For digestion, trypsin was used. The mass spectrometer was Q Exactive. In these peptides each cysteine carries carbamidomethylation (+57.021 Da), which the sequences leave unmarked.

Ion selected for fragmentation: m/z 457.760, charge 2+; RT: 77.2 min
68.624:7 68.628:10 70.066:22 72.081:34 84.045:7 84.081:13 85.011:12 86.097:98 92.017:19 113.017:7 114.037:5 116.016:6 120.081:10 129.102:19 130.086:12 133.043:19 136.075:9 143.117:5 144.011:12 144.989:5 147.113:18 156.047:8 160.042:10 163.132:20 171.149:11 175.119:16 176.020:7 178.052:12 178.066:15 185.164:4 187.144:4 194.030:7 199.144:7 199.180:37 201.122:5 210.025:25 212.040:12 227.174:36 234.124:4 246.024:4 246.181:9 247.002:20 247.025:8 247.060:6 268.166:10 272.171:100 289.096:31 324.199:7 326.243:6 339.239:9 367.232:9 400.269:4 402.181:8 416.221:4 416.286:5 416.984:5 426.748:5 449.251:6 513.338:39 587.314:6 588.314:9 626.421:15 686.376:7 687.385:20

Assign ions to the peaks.
147.113 → y1 +K
246.181 → y2 +V
416.286 → y4 +GL
513.338 → y5 +P
626.421 → y6 +I
289.096 → b2 +CQ
402.181 → b3 +I
129.102 → y1-H2O
130.086 → y1-NH3
133.043 → a1
449.251 → parent-NH3 2+
268.166 → internal-IPG
367.232 → internal-PGLV
70.066 → immonium P
72.081 → immonium V
84.045 → immonium Q-NH3
84.081 → immonium K-NH3
86.097 → immonium L/I

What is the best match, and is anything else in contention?
CQIPGLVK - secure

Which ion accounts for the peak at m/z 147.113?
The ion observed at m/z 147.113 is y1. It represents the last residue (K), charge 1+.

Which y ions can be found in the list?
y1, y2, y4, y5 and y6.

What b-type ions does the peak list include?
b2 and b3.

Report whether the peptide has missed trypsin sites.
Missed cleavages: none.